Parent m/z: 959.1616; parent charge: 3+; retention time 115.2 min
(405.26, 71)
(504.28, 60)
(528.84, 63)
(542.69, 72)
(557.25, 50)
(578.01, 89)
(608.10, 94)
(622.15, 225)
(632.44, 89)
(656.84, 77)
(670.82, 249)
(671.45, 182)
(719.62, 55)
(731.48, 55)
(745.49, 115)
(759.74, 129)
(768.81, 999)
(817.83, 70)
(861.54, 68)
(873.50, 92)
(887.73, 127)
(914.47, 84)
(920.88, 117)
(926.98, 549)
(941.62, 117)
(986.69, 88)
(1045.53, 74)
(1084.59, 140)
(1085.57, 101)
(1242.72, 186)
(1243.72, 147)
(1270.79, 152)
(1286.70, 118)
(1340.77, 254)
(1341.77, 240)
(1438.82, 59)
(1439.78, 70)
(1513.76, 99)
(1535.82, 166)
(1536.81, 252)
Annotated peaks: 768.81 y15++ or b10-H3PO4++, 926.98 parent-H3PO4+++, 1340.77 b7, 670.82 b7++ or b8-H3PO4++, 622.15 y12++ or b7-H3PO4++, 1242.72 y12 or b7-H3PO4, 671.45 y13++, 1535.82 y15, 1084.59 y10, 887.73 b12-H2O++, 1085.57 y10 M+1, 873.50 y8-NH3, 578.01 b6++, 817.83 b10++, 861.54 y16++, 528.84 b6-H3PO4++, 1438.82 y14
Top candidate: [TMT6plex]-K[TMT6plex]ISS[Phospho]EAWPPVGTPPSSESEPVR (weak); [TMT6plex]-K[TMT6plex]IS[Phospho]SEAWPPVGTPPSSESEPVR (weak)
Localization is not certain.
From protein: Hematopoietic lineage cell-specific protein (HCLS1, P14317)
Measured neutral mass: 2874.463 Da

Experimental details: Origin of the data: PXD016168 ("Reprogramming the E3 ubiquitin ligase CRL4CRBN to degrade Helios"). Taxonomy: Homo sapiens. Urea lysis, reduction/alkylation, methanol/chloroform precipitation, LysC/trypsin digestion, TMT 11-plex labelling, high-pH reversed-phase fractionation into 24 pooled fractions; nanoLC 190 min gradient on Orbitrap Fusion Lumos. The sample: run type: fraction series; strain: Jurkat; material: cells; health: T-cell acute lymphoblastic leukemia cell line; time: 4 hours; tmt channels: vehicle (DMSO) x3, ALV1 1 µM, ALV2 1 µM; fraction: 11. Protease for the digest: trypsin. Fragment spectra were generated by CID and measured on Orbitrap Fusion Lumos. MS2 resolution: low (0.5 m/z tolerance).